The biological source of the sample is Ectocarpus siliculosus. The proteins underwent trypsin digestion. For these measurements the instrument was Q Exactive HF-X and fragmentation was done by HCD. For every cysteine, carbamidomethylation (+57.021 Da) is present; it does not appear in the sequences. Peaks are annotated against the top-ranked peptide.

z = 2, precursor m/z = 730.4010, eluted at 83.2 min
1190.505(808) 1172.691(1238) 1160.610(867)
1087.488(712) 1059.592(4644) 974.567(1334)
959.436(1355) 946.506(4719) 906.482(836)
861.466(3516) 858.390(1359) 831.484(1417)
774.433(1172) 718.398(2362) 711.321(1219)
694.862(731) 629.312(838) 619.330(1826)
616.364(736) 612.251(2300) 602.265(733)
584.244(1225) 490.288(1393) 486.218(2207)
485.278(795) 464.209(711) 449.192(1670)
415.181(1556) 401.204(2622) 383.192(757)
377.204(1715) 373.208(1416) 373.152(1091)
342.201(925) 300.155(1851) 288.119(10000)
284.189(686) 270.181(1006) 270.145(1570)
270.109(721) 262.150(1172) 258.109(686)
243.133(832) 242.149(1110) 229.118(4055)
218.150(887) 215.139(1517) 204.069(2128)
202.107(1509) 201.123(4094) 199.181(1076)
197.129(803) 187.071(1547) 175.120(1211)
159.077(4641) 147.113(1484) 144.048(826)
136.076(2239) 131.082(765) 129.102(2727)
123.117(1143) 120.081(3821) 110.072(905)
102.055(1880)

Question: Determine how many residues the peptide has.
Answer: 13 residues in total.

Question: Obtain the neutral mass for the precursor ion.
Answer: By the relation M = (m/z − 1.00728) × 2, M is 1458.787 Da.

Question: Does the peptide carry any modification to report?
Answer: No modification to report.

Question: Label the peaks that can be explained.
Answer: [(147.113, "y1"), (377.204, "y3"), (490.288, "y4"), (619.330, "y5"), (718.398, "y6"), (831.484, "y7"), (946.506, "y8"), (1059.592, "y9"), (159.077, "b2"), (288.119, "b3"), (401.204, "b4"), (629.312, "b6"), (129.102, "y1-H2O"), (270.109, "b3-H2O"), (383.192, "b4-H2O"), (131.082, "a2"), (373.208, "a4"), (300.155, "internal-GEI"), (342.201, "internal-ILD"), (102.055, "Imm-E")]

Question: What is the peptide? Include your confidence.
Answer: TGEILDIVELTEK 0.99

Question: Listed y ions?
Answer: y1, y3, y4, y5, y6, y7, y8 and y9.

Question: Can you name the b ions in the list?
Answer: b2, b3, b4 and b6.